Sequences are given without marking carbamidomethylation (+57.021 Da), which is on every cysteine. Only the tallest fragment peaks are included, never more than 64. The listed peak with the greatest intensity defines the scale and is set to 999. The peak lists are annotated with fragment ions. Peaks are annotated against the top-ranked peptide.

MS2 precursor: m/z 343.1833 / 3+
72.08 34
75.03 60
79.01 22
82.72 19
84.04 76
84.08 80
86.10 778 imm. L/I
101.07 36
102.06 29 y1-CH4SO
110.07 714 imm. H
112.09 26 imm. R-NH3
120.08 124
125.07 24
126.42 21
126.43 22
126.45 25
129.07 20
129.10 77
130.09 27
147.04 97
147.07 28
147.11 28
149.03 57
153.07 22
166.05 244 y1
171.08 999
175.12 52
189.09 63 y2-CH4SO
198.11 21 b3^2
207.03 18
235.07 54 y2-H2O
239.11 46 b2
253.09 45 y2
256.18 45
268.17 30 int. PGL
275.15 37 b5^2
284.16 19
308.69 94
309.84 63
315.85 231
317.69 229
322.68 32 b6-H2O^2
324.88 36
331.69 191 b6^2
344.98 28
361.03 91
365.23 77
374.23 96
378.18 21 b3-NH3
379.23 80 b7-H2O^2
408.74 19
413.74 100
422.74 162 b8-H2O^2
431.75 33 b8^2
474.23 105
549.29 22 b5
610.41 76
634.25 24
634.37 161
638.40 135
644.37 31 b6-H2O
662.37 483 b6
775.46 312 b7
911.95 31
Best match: HTRPGLLSM[Oxidation]
Posterior probability: 99%
PTMs: oxidation on M9
Formula: C43H74N14O13S
Calculated mass: 1026.5280 Da
Precursor error: +0.0 ppm
Explained intensity: 49%
Bonds covered: 6 of 8
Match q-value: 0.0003
Neutral mass: 1026.528 Da
Termini: one end was not made by the enzyme

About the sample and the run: Sample from Sordaria macrospora. Conditions of this sample: strain: R19027 (wild type); genotype: wild type; genome: PRJNA391581; material: mycelium; time: 7 days; medium: BMM liquid medium; method: trypsin digestion, pH 8. Enzymatic digestion was performed using trypsin.